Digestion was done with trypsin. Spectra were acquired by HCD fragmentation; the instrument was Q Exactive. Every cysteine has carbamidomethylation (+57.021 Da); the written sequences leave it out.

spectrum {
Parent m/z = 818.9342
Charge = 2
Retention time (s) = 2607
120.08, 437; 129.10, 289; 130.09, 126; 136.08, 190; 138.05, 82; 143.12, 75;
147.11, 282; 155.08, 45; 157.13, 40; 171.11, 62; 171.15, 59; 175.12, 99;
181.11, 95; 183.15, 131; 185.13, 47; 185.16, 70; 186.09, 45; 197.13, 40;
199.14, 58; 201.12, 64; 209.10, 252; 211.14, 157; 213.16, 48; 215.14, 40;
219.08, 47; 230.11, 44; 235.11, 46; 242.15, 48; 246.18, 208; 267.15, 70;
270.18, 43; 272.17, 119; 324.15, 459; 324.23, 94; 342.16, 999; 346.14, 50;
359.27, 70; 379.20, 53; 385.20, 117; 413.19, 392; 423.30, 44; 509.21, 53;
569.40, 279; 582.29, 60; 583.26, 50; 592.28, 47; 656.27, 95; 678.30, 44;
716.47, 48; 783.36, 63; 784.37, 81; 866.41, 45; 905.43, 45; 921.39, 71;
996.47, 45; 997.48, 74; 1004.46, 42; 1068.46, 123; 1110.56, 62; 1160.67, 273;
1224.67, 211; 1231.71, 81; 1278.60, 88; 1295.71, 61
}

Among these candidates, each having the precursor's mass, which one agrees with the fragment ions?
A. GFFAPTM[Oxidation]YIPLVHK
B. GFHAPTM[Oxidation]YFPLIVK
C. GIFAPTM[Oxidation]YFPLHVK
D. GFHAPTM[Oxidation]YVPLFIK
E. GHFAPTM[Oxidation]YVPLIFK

Choice B, GFHAPTM[Oxidation]YFPLIVK. Counting the matched b and y ions gives 1 for A, 13 for B, 3 for C, 7 for D and 7 for E.

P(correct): 99%
Peak labels: b(3) = 342.16, b(3)-H2O = 324.15, immonium F = 120.08, b(4) = 413.19, y(1)-H2O = 129.10, y(1) = 147.11, y(5) = 569.40, y(10)-CH4SO = 1160.67, int. HA = 209.10, y(10) = 1224.67, y(2) = 246.18, immonium Y = 136.08, int. PL = 211.14, int. PL-CO = 183.15, y(1)-NH3 = 130.09, b(9) = 1068.46, a(4) = 385.20, int. PTM[Oxidation]YF = 656.27, int. HA-CO = 181.11, int. PLI = 324.23, b(11) = 1278.60, y(11)-CH4SO = 1231.71, b(8) = 921.39, y(3) = 359.27, int. IV-CO = 185.16, y(11) = 1295.71, int. PTM[Oxidation]Y = 509.21, int. PTM[Oxidation] = 346.14, b(10)(2+) = 583.26, y(6) = 716.47, int. IV = 213.16, int. PLIV = 423.30, b(9)-CH4SO = 1004.46